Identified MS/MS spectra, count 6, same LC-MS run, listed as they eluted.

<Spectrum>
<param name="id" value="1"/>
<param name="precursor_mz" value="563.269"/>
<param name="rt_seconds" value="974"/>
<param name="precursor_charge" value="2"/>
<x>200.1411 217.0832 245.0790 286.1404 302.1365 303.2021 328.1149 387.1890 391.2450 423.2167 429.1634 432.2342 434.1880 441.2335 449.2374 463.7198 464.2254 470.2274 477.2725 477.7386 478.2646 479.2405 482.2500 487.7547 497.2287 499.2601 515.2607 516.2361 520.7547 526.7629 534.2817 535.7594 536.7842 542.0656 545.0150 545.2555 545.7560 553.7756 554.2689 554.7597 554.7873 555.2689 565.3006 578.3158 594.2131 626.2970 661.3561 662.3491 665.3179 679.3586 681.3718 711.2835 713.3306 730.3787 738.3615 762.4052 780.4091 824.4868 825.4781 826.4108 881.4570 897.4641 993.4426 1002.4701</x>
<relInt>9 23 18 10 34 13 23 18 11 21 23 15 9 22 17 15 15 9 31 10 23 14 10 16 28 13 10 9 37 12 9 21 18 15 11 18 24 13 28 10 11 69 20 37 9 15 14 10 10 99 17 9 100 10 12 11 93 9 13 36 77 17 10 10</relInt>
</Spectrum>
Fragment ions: 303.2021 = y(3) +GVK, 477.2725 = y(5) +SS, 578.3158 = y(6) +T, 679.3586 = y(7) +T, 780.4091 = y(8) +T, 881.4570 = y(9) +T, 441.2335 = y(9)^2, 245.0790 = b(2) +DE, 661.3561 = y(7)-H2O, 762.4052 = y(8)-H2O, 432.2342 = y(9)-H2O^2, 328.1149 = b(3)-H2O, 429.1634 = b(4)-H2O, 217.0832 = a(2), 554.2689 = p-H2O^2, 554.7597 = p-NH3^2
Putative peptide: DETTTTSSGVK
Reliability: near certain
Chemical formula: C44H76N12O22

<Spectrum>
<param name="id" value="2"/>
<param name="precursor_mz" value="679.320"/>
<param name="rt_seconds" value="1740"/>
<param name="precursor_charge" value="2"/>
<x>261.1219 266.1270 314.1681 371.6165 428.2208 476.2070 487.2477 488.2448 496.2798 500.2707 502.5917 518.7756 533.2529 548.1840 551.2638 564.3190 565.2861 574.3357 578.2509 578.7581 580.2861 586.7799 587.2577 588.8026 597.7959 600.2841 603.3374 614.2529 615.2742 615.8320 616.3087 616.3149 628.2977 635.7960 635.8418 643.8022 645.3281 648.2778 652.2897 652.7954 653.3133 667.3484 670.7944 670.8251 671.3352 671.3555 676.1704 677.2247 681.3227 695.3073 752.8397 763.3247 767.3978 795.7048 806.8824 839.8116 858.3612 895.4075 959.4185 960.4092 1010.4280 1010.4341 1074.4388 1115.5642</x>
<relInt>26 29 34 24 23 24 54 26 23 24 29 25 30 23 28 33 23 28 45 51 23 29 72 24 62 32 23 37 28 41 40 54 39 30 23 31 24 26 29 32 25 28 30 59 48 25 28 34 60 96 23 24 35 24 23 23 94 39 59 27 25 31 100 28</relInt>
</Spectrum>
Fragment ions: 580.2861 = y(5), 695.3073 = y(6) +D, 858.3612 = y(7) +Y, 959.4185 = y(8) +T, 1074.4388 = y(9) +D, 587.2577 = y(10)^2 +V, 643.8022 = y(11)^2 +L, 500.2707 = b(5), 578.2509 = y(10)-H2O^2, 645.3281 = b(6)-H2O, 670.7944 = p-NH3^2, 578.7581 = y(10)-H2O^2 M+1
Putative peptide: ALVDTYDNM(ox)ATK
Reliability: near certain
Chemical formula: C57H92N14O22S

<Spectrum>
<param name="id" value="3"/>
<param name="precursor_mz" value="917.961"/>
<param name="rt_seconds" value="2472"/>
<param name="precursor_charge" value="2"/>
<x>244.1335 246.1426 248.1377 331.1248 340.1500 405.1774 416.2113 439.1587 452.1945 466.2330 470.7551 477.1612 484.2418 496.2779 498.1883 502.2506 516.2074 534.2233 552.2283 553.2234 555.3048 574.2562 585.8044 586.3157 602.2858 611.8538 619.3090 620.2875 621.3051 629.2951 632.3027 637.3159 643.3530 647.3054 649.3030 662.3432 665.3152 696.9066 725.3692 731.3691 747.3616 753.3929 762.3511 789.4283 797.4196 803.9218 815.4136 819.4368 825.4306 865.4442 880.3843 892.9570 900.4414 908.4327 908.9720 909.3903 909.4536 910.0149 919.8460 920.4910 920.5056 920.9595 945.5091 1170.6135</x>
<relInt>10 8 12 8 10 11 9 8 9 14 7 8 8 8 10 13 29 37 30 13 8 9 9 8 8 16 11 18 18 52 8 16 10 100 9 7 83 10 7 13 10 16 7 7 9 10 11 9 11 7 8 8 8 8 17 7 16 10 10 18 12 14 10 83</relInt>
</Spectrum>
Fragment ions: 632.3027 = y(6), 731.3691 = y(7) +V, 945.5091 = y(9) +TI, 1170.6135 = y(12) +PGA, 585.8044 = y(12)^2, 552.2283 = b(5), 665.3152 = b(6) +I, 244.1335 = y(2)-NH3, 534.2233 = b(5)-H2O, 647.3054 = b(6)-H2O, 637.3159 = a(6), 908.9720 = p-H2O^2, 909.4536 = p-NH3^2
Putative peptide: EGTYTIPGATIVADGQNK
Reliability: very likely
Chemical formula: C79H127N21O29

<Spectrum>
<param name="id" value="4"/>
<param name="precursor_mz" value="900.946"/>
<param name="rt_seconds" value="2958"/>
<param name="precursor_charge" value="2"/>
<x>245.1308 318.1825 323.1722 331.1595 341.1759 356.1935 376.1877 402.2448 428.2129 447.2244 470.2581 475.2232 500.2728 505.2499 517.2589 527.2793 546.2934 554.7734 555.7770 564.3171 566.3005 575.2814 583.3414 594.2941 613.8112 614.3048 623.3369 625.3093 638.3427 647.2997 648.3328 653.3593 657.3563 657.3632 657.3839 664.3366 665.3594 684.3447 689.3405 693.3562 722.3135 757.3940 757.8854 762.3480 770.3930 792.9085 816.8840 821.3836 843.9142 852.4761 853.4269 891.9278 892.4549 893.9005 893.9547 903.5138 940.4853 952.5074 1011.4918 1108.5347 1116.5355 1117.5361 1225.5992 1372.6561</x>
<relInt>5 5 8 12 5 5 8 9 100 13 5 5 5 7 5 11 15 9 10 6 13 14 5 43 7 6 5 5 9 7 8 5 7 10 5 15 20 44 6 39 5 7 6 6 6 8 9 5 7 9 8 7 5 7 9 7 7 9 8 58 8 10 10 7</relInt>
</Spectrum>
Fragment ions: 853.4269 = y(7), 1011.4918 = y(9) +SA, 1108.5347 = y(10) +P, 554.7734 = y(10)^2, 318.1825 = b(3) +FAV, 447.2244 = b(4) +E, 594.2941 = b(5) +F, 693.3562 = b(6) +V, 575.2814 = y(5)-NH3, 566.3005 = a(5), 331.1595 = internal-QTT, 376.1877 = internal-VEF
Putative peptide: FAVEFVPSAFNSQTTR
Reliability: very likely
Chemical formula: C82H121N21O25
Probable co-eluting peptide: AVGQEGGYTYIFDLNR, charge 2, m/z 901.94; its peaks: 356.1935 = b(4), 402.2448 = y(3), 762.3480 = b(8), 940.4853 = y(7)

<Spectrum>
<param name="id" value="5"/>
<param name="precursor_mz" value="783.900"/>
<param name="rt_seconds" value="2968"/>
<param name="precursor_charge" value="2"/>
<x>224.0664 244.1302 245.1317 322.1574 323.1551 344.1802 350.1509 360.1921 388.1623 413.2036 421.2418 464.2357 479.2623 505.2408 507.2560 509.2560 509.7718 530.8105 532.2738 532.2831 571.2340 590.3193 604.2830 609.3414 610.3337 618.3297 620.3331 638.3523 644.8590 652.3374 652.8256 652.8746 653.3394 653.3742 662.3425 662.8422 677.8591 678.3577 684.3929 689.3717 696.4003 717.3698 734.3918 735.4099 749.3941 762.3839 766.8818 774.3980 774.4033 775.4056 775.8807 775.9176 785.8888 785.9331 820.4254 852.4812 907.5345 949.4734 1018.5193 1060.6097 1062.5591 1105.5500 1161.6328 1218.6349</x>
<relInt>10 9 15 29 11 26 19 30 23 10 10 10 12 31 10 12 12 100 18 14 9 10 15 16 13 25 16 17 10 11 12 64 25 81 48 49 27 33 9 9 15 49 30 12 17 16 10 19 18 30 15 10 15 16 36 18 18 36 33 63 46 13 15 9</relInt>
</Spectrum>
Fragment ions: 749.3941 = y(6), 820.4254 = y(7) +A, 949.4734 = y(8) +E, 1062.5591 = y(9) +L, 1161.6328 = y(10) +V, 505.2408 = b(5), 618.3297 = b(6) +L, 388.1623 = b(4)-H2O
Putative peptide: NGSFVLEADNVVFR
Reliability: very likely
Chemical formula: C70H107N19O22
Probable co-eluting peptide: WYLSPFPSTEVNK, charge 2, m/z 784.40; its peaks: 350.1509 = b(2), 774.3980 = y(7), 1018.5193 = y(9), 1105.5500 = y(10), 1218.6349 = y(11)

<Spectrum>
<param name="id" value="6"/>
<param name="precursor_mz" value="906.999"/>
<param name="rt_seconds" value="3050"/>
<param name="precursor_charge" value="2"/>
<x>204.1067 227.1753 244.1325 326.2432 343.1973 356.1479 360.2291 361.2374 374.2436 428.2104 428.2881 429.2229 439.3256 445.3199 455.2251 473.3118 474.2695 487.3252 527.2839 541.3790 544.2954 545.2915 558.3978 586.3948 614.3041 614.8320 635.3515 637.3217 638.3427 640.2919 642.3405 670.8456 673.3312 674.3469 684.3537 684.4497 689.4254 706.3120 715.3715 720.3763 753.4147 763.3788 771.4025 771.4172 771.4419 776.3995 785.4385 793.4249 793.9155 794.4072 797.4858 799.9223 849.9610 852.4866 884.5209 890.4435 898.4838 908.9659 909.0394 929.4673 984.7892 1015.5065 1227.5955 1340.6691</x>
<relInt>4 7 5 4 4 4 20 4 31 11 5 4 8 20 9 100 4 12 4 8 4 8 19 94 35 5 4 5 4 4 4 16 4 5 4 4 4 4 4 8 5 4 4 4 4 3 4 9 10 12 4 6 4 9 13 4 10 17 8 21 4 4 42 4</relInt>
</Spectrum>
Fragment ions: 474.2695 = y(4), 674.3469 = y(6) +EA, 929.4673 = y(9) +PAS, 1227.5955 = y(12) +PNS, 614.3041 = y(12)^2, 1340.6691 = y(13) +L, 670.8456 = y(13)^2, 720.3763 = y(14)^2 +V, 793.9155 = y(15)^2 +F, 227.1753 = b(2) +IL, 374.2436 = b(3) +F, 473.3118 = b(4) +V, 586.3948 = b(5) +L, 797.4858 = b(7) +PN, 884.5209 = b(8) +S, 445.3199 = a(4), 558.3978 = a(5), 898.4838 = p-NH3^2, 360.2291 = internal-LFV
Putative peptide: ILFVLPNSPASEAGLER
Reliability: near certain
Chemical formula: C82H133N21O25

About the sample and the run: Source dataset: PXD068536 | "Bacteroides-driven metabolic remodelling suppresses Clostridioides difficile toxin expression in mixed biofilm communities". The sample was obtained from Phocaeicola dorei CL02T00C15. The study asks how Bacteroides species change Clostridioides difficile toxin expression in mixed biofilms. Proteomics compares Phocaeicola (Bacteroides) dorei biofilms grown alone with biofilms co-cultured with C. difficile, three biological replicates each. Sample details: strain: CL02T00C15; medium: SAB+ broth. The protease used was trypsin. Run on timsTOF Pro.